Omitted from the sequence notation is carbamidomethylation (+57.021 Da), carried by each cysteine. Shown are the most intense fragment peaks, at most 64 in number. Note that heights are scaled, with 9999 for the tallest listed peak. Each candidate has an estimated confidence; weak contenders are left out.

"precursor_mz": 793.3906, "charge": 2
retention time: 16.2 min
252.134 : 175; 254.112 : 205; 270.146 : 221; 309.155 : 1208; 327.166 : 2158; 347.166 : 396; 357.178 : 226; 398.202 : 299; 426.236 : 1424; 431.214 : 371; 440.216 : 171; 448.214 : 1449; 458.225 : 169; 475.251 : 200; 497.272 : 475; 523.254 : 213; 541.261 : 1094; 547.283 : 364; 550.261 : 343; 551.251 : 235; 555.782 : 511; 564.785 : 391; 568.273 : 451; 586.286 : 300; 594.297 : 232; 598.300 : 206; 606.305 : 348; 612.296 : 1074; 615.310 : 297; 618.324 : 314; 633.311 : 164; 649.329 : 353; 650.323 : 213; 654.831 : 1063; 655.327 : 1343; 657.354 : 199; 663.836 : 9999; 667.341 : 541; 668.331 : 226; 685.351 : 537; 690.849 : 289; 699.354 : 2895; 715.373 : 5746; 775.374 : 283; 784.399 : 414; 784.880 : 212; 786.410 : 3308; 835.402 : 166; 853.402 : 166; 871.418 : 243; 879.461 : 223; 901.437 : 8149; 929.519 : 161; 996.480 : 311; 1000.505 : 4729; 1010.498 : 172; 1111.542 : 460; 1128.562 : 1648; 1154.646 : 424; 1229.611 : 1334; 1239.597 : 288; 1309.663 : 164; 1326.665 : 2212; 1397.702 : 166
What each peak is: 347.166: y3 +DGR, 448.214: y4 +T, 547.283: y5 +V, 618.324: y6 +A, 715.373: y7 +P, 786.410: y8 +A, 901.437: y9 +D, 1000.505: y10 +V, 1128.562: y11 +Q, 564.785: y11 2+, 1229.611: y12 +T, 615.310: y12 2+, 1326.665: y13 +P, 663.836: y13 2+, 1397.702: y14 +A, 699.354: y14 2+, 357.178: b4, 458.225: b5 +T, 586.286: b6 +Q, 685.351: b7 +V, 871.418: b9 +DA, 1111.542: y11-NH3, 555.782: y11-H2O 2+, 606.305: y12-H2O 2+, 654.831: y13-H2O 2+, 655.327: y13-NH3 2+, 440.216: b5-H2O, 568.273: b6-H2O, 667.341: b7-H2O, 668.331: b7-NH3, 853.402: b9-H2O, 657.354: a7, 784.880: precursor-NH3 2+, 252.134: internal TAP-H2O, 270.146: internal TAP, 309.155: internal PTQ-H2O, 327.166: internal PTQ, 398.202: internal APTQ, 426.236: internal PTQV, 541.261: internal PTQVD, 612.296: internal PTQVDA
Likeliest peptide: STAPTQVDAPAVTDGR, high, 99%
Chemical formula: C65H108N20O26
Monoisotopic mass: 1584.7744 Da
Matched intensity: 91%
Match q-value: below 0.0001
Observed mass: 1584.767 Da

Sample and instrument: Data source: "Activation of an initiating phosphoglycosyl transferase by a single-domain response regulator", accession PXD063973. Material from Myxococcus xanthus DK 1622 was analysed. The sample: strain: DK1622 background; material: cells. Peptides were generated by digestion with trypsin. Acquired on Orbitrap Exploris 480 with HCD.